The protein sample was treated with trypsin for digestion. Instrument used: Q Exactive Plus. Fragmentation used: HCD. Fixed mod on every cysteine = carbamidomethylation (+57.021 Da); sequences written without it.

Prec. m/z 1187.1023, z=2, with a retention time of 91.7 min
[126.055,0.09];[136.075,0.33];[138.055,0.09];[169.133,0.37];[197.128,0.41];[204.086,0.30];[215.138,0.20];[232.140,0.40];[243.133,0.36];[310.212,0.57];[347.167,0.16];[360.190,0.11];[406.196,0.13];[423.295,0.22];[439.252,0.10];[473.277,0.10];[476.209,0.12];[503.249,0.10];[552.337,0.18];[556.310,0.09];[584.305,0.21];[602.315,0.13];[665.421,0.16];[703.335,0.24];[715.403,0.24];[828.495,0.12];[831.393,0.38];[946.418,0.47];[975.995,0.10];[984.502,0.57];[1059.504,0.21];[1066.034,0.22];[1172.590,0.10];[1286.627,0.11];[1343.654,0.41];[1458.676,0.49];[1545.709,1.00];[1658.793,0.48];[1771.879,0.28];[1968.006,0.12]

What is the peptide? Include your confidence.
ELYPVLLSN[Deamidated]GNLIDQGGLEDGR
Confidence: 0.99
Next best: nothing close

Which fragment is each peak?
y15 at 1545.709; int(PVL) at 310.212; y19++ at 984.502; y14 at 1458.676; y16 at 1658.793; y9 at 946.418; y13 at 1343.654; int(PV) at 197.128; y2 at 232.140; y8 at 831.393; int(PV-CO) at 169.133; b2 at 243.133; immonium Y at 136.075; y17 at 1771.879; b6 at 715.403; y7 at 703.335; int(PVLL) at 423.295; y20++ at 1066.034; y10 at 1059.504; b5-H2O at 584.305; a2 at 215.138; y3 at 347.167; b5 at 602.315; b3 at 406.196; y4 at 476.209; y19 at 1968.006; int(YPV) at 360.190; y12 at 1286.627; y19-NH3++ at 975.995; b4 at 503.249; y11 at 1172.590; int(LYPV) at 473.277

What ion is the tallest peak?
Ion y15 is the peak at m/z 1545.709: the last 15 residues (SNGNLIDQGGLEDGR), charge 1+.

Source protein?
Peptidase M1 leukotriene A4 hydrolase/aminopeptidase C-terminal domain-containing protein (AXG93_3102s1340, A0A176W8A8), residues 326 to 347.

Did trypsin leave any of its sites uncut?
Count: 0.

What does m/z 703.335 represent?
Peak at m/z 703.335, assigned y7: the last 7 residues (GGLEDGR), charge 1+.